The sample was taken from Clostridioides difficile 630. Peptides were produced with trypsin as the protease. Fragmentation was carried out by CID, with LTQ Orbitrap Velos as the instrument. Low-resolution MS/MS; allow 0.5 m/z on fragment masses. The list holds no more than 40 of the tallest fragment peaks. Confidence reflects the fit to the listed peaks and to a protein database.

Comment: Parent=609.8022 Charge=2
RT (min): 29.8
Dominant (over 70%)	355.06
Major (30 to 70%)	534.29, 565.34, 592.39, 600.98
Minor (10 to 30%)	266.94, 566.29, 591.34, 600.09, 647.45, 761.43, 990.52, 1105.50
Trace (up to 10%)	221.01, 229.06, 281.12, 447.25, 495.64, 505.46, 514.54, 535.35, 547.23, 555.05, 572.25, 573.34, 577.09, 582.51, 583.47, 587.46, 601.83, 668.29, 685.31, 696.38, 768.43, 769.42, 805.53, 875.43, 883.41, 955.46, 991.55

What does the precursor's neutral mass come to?
Subtract 1.00728 from the m/z and multiply the result by 2: 1217.590 Da.

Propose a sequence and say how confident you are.
#1 IDDNNISNSVK 0.99

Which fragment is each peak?
parent-H2O^2 at 600.98; y5 at 534.29; y9 at 990.52; y6 at 647.45; y10 at 1105.50; y7 at 761.43; b5 at 572.25; b6-NH3 at 668.29; y5 M+1 at 535.35; b6 at 685.31; y4 at 447.25; y8 at 875.43; b9-H2O at 955.46; y9 M+1 at 991.55; b2 at 229.06

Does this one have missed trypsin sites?
No missed sites.